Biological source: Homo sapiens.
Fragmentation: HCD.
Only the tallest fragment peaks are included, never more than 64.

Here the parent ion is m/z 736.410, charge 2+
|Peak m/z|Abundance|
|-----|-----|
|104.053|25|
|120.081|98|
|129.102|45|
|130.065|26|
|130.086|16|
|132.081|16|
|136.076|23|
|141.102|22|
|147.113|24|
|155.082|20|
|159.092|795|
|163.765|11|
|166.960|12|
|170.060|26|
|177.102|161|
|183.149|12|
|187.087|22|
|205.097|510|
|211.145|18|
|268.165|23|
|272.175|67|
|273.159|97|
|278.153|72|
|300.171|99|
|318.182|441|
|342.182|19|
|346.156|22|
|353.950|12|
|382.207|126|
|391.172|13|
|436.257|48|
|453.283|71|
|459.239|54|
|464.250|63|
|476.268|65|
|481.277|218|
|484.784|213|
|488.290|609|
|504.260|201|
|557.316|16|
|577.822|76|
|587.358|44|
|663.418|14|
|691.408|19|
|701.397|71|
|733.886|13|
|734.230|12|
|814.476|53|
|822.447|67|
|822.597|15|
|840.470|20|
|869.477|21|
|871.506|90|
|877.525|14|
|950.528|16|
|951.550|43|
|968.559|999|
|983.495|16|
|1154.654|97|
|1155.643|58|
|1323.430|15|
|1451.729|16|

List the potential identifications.
GFLWPGLNVPLMK (high)

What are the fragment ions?
ion	m/z
immonium M	104.053
immonium F	120.081
y1-H2O+	129.102
y1-NH3+	130.086
y1+	147.113
PG internal	155.082
immonium W	159.092
a2+	177.102
PL-CO internal	183.149
b2-H2O+	187.087
b2+	205.097
PL internal	211.145
PGL internal	268.165
y2+	278.153
b3-H2O+	300.171
b3+	318.182
PLM internal	342.182
PGLN internal	382.207
y8++	436.257
y9-NH3++	476.268
PGLNV internal	481.277
y9++	484.784
y4+	488.290
b4+	504.260
y10++	577.822
y5+	587.358
y6+	701.397
y8+	871.506
y9+	968.559

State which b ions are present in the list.
b2, b3 and b4.

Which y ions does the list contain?
y1, y2, y4, y5, y6, y8, y9 and y10.

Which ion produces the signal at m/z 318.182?
That's b3+ at m/z 318.182, in other words the first 3 residues (GFL), charge 1+.

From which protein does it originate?
Small ribosomal subunit protein uS5m (MRPS5, P82675), residues 138 to 150.